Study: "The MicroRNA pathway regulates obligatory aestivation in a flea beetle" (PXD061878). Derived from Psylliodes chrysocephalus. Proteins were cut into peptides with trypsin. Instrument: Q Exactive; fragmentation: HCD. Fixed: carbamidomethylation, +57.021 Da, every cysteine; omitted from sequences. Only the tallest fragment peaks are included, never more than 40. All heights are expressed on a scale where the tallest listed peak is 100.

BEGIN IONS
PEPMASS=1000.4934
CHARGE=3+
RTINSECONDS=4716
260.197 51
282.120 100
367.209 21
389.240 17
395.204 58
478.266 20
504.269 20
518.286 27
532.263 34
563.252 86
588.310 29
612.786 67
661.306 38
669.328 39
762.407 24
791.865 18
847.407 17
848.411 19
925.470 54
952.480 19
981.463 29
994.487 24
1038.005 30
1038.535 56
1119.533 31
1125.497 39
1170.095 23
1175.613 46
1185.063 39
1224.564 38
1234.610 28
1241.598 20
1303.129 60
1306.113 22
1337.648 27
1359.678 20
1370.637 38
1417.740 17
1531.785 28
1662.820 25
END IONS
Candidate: SGHLHESVYDVLMNLEHLYMIEELK - 99%
PTMs: none
Theoretical neutral mass: 2998.4569 Da
Precursor mass error: +0.5 ppm
Share of listed intensity explained: 95%
Backbone bonds with an ion: 20 of 24
Species: Psylliodes chrysocephalus
Stretches of unproven order: S1-G2, S7-V8, Y9-D10, L24-K25
Assigned peaks: {"y2": 260.197, "b3": 282.120, "a4": 367.209, "y3": 389.240, "b4": 395.204, "a5": 504.269, "y4": 518.286, "b5": 532.263, "b10++": 563.252, "y9++": 588.310, "b11++": 612.786, "b6": 661.306, "b12++": 669.328, "y6": 762.407, "b14++": 791.865, "b8": 847.407, "b15++": 848.411, "y7": 925.470, "y23+++": 952.480, "b17++": 981.463, "parent-H2O+++": 994.487, "b18++": 1038.005, "b19++": 1119.533, "b10": 1125.497, "y19++": 1170.095, "y9": 1175.613, "b20++": 1185.063, "b11": 1224.564, "y20++": 1234.610, "b21++": 1241.598, "y21++": 1303.129, "b22++": 1306.113, "b12": 1337.648, "y22++": 1359.678, "b23++": 1370.637, "y11": 1417.740, "y12": 1531.785, "y13": 1662.820}